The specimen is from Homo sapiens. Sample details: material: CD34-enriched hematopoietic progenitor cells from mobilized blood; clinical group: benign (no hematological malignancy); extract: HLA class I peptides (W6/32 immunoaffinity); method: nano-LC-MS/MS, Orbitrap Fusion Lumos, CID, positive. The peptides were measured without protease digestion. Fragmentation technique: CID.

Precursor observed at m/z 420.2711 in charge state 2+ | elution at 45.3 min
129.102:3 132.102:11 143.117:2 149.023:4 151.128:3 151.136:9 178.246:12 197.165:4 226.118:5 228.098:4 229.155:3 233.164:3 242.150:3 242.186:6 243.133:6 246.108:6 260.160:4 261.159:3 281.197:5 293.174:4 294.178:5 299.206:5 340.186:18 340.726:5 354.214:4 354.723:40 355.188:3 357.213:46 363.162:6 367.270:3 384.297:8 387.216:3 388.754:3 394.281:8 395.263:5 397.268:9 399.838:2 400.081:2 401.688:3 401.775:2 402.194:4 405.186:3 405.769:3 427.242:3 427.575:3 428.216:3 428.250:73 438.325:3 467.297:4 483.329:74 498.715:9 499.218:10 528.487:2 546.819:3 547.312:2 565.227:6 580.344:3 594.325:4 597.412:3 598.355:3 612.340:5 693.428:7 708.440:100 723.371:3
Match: KLGLAPQI, probability 0.50; KLGIAPQI, probability 0.50
Mass alone cannot separate the I and L versions.
Measured neutral mass: 838.528 Da
Assignments for the first candidate: y1 132.102, y2 260.160, y3 357.213, y4 428.250, y6 598.355, b2 242.186, b3 299.206, b5 483.329, b7 708.440, b7++ 354.723, y2-H2O 242.150, y2-NH3 243.133, y3-NH3 340.186, b3-H2O 281.197, b4-H2O 394.281, b4-NH3 395.263, b5-H2O++ 233.164, int PQ 226.118